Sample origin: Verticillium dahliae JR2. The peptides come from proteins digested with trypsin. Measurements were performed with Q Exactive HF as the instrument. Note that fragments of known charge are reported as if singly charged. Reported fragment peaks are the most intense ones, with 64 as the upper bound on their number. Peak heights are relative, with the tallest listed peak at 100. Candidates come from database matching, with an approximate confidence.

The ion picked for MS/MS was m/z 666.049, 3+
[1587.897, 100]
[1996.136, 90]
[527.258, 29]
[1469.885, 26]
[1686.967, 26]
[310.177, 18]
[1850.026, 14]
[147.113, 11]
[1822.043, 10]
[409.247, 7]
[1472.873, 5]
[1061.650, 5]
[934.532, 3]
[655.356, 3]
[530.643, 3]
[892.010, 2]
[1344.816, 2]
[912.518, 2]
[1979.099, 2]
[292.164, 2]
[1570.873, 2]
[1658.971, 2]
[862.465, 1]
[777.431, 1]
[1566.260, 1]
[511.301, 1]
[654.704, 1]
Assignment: [Carbamidomethyl]-RPTDKPLRLPLQDVYK (0.90)
Molecular formula: C90H150N26O25
Calculated mass: 1995.1265 Da
Explained intensity: 95%
Neutral mass: 1995.125 Da
Stretches of unproven order: P2-D4, P6-R8, P10-L11
Fragment annotation:
[1587.897, 100] [b13]
[1996.136, 90] [parent]
[527.258, 29] [b4]
[1469.885, 26] [y12]
[1686.967, 26] [b14]
[310.177, 18] [y2]
[1850.026, 14] [b15]
[147.113, 11] [y1]
[1822.043, 10] [a15]
[409.247, 7] [y3]
[1472.873, 5] [b12]
[1061.650, 5] [?]
[934.532, 3] [?]
[655.356, 3] [b5]
[530.643, 3] [?]
[892.010, 2] [y15(2+)]
[1344.816, 2] [b11]
[912.518, 2] [?]
[1979.099, 2] [?]
[292.164, 2] [y2-H2O]
[1570.873, 2] [b13-NH3]
[1658.971, 2] [a14]
[862.465, 1] [y7]
[777.431, 1] [?]
[1566.260, 1] [?]
[511.301, 1] [b8(2+)]
[654.704, 1] [?]